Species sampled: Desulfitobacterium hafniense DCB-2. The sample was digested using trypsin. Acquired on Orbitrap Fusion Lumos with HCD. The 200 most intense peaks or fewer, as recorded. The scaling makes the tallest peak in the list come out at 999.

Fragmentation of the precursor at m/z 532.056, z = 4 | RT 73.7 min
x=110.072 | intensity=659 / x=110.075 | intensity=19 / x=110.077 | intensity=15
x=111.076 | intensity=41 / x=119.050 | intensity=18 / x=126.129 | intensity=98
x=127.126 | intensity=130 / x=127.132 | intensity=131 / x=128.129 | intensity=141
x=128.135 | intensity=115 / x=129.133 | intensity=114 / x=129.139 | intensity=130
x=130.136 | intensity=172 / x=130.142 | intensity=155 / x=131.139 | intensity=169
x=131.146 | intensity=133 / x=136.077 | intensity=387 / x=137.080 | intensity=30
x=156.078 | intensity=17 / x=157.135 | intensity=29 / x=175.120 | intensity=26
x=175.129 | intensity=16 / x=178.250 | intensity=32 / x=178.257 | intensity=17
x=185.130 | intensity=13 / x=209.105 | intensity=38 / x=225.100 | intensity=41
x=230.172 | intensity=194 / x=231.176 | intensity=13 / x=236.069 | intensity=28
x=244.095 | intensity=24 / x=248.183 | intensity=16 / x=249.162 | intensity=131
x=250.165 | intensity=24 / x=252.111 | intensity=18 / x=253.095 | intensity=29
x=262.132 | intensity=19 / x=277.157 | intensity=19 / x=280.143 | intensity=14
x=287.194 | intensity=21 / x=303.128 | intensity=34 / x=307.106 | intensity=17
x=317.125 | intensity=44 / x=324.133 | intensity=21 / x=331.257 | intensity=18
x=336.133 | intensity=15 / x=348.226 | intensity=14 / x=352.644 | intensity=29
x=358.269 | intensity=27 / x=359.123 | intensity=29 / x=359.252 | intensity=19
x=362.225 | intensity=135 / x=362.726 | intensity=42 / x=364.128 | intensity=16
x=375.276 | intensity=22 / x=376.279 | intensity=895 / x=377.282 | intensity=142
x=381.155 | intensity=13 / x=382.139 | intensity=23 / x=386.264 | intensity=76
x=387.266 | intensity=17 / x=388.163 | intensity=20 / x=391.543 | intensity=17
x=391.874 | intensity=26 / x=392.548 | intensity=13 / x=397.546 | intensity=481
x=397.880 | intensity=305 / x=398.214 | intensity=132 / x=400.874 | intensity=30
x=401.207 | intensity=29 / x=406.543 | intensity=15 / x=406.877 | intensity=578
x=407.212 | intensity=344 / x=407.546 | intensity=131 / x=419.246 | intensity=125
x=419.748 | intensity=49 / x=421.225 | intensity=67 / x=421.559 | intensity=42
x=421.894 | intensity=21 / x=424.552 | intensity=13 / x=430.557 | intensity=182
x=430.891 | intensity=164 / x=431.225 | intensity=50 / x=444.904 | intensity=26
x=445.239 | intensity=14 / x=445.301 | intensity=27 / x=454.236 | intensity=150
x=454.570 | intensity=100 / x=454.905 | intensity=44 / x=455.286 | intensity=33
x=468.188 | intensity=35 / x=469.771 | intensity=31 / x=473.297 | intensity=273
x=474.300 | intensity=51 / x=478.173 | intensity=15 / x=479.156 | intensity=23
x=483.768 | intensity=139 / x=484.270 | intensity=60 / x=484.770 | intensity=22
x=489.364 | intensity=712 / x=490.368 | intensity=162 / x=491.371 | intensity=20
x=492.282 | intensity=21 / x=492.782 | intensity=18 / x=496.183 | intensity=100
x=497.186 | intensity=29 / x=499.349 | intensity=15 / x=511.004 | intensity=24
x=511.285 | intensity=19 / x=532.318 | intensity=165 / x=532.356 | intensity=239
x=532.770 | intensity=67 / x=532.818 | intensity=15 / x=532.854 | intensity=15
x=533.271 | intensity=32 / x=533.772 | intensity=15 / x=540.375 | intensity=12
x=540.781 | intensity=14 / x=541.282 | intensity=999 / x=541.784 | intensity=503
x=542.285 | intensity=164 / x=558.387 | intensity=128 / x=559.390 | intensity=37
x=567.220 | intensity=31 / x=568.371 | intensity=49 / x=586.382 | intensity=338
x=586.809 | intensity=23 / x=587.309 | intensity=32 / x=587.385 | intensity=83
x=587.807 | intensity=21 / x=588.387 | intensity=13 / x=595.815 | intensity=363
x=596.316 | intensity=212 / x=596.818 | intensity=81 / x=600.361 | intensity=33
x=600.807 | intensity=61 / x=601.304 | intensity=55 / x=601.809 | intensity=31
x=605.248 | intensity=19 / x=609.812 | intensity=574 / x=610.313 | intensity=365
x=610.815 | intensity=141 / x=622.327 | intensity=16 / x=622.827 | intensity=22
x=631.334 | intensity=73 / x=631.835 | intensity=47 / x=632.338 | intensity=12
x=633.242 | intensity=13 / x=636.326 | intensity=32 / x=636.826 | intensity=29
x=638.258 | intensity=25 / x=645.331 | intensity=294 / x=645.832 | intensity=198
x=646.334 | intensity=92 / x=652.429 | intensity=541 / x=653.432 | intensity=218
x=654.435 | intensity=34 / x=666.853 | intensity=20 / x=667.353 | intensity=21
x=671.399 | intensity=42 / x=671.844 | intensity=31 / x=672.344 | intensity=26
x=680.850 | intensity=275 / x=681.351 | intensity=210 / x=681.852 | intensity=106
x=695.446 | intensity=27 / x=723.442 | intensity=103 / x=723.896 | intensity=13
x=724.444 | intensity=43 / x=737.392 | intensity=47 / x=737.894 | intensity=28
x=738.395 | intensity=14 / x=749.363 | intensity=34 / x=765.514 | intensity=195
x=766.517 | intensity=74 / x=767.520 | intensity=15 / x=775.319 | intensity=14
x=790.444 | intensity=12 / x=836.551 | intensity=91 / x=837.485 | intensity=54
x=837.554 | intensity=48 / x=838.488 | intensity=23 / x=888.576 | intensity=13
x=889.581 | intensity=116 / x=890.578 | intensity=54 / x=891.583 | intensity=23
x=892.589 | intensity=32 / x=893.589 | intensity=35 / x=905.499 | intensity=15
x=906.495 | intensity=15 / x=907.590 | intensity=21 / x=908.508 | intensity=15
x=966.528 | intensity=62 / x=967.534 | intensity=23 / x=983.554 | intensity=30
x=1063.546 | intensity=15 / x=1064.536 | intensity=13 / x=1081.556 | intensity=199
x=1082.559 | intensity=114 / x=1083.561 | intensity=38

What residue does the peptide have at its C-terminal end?
Lysine [K].

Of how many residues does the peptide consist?
15 residues long.

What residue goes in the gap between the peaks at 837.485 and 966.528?
The difference is 129.043, which corresponds to glutamate (E), residue mass 129.043.

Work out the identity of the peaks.
376.28 y1 +K[TMT6plex], 489.36 y2 +I, 652.43 y3 +Y, 765.51 y4 +L, 836.55 y5 +A, 907.59 y6 +A, 287.19 b1 +[TMT6plex]-G, 386.26 b2 +V, 473.30 b3 +S, 586.38 b4 +I, 723.44 b5 +H, 362.23 b5++, 837.49 b6 +N, 419.25 b6++, 966.53 b7 +E, 483.77 b7++, 1081.56 b8 +D, 541.28 b8++, 609.81 b9++ +H, 406.88 b9+++, 645.33 b10++ +A, 430.56 b10+++, 680.85 b11++ +A, 454.24 b11+++, 737.39 b12++ +L, 359.25 y1-NH3, 455.29 b3-H2O, 568.37 b4-H2O, 1063.55 b8-H2O, 1064.54 b8-NH3, 600.81 b9-H2O++, 636.33 b10-H2O++, 671.84 b11-H2O++, 358.27 a2, 445.30 a3, 558.39 a4, 695.45 a5, 157.14 internal AL-CO, 185.13 internal AL, 209.11 internal HA, 225.10 internal DH-CO, 244.10 internal NE, 249.16 internal LY-CO, 252.11 internal HN, 253.10 internal DH, 277.16 internal LY, 280.14 internal HAA, 324.13 internal DHA, 359.12 internal NED, 364.13 internal EDH-H2O, 381.16 internal HNE, 382.14 internal EDH, 496.18 internal HNED, 110.07 H immonium, 136.08 Y immonium, 230.17 intact tag, 126.13 reporter, 127.13 reporter, 127.13 reporter, 128.13 reporter, 128.14 reporter, 129.13 reporter, 129.14 reporter, 130.14 reporter, 130.14 reporter, 131.14 reporter, 131.15 reporter, 111.08 H immonium 13C, 137.08 Y immonium 13C, 231.18 intact tag 13C, 250.17 internal LY-CO 13C, 362.73 b5++ 13C, 377.28 y1 13C, 387.27 b2 13C, 407.21 b9+++ 13C, 407.55 b9+++ 13C2, 419.75 b6++ 13C, 430.89 b10+++ 13C, 431.23 b10+++ 13C2, 454.57 b11+++ 13C, 454.91 b11+++ 13C2, 474.30 b3 13C, 484.27 b7++ 13C, 484.77 b7++ 13C2, 490.37 y2 13C, 491.37 y2 13C2, 497.19 internal HNED 13C, 541.78 b8++ 13C, 542.29 b8++ 13C2, 559.39 a4 13C, 587.39 b4 13C, 588.39 b4 13C2, 601.30 b9-H2O++ 13C, 601.81 b9-H2O++ 13C2, 610.31 b9++ 13C, 610.82 b9++ 13C2, 636.83 b10-H2O++ 13C, 645.83 b10++ 13C, 646.33 b10++ 13C2, 653.43 y3 13C, 654.44 y3 13C2, 672.34 b11-H2O++ 13C, 681.35 b11++ 13C, 681.85 b11++ 13C2, 724.44 b5 13C, 737.89 b12++ 13C, 738.40 b12++ 13C2, 766.52 y4 13C, 767.52 y4 13C2, 837.55 y5 13C, 838.49 b6 13C, 967.53 b7 13C, 1082.56 b8 13C, 1083.56 b8 13C2

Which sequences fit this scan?
[TMT6plex]-GVSIHNEDHAALYIK[TMT6plex] (confidence 99%)

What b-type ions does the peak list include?
b1, b2, b3, b4, b5, b6, b7, b8, b9, b10, b11 and b12.